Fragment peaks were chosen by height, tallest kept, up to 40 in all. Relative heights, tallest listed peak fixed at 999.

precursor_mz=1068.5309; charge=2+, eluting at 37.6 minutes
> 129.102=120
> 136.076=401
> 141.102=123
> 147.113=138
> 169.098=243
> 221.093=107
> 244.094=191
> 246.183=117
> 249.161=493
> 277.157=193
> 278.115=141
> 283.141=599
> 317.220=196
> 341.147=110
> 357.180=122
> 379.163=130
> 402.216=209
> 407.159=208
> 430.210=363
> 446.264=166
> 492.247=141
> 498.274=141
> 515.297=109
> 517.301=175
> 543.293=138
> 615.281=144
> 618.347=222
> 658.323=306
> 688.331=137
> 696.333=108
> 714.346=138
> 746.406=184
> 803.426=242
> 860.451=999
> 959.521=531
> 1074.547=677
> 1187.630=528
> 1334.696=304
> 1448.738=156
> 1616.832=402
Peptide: LYGGEPANFLDVGGGATAEAVK 0.99
Chemical formula: C95H146N24O32 | Calculated mass: 2135.0535 Da | Mass error: -2.9 ppm | Intensity explained: 88% | Source protein: Succinate--CoA ligase [ADP-forming] subunit beta, mitochondrial (ScsbetaA, Q95U38) | Taxon: Drosophila melanogaster | Measured neutral mass: 2135.047 Da | Order taken from the database: L1-Y2, G3-E5, P6-A7, G15-A16
Fragment assignments: y1 (147.113), y2 (246.183), y3 (317.220), y4 (446.264), y5 (517.301), y6 (618.347), y8 (746.406), y9 (803.426), y10 (860.451), y11 (959.521), y12 (1074.547), y13 (1187.630), y14 (1334.696), y15 (1448.738), y17 (1616.832), b2 (277.157), b7 (688.331), y1-H2O (129.102), a2 (249.161), int. PA-CO (141.102), int. PA (169.098), int. YG (221.093), int. GGE (244.094), int. YGG (278.115), int. PAN (283.141), int. GGEP (341.147), int. YGGE (407.159), int. PANF (430.210), int. PANFL (543.293), int. PANFLD (658.323), Imm-Y (136.076)

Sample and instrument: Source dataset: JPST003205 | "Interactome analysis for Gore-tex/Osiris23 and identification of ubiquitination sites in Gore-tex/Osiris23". The sample material stems from Drosophila melanogaster. The study asks how the ER protein Gore-tex/Osiris23 (Gox) drives nanopore formation in Drosophila olfactory hair cuticle through ER-phagy and endocytosis. Affinity purification mass spectrometry of tagged Gox expressed in S2 cells was used to find interacting proteins, and a PTM analysis mapped Gox ubiquitination sites. Sample details: strain: Schneider 2 (S2) cells; material: cultured cells; medium: Sf-900II serum-free medium. Proteolysis was carried out with trypsin.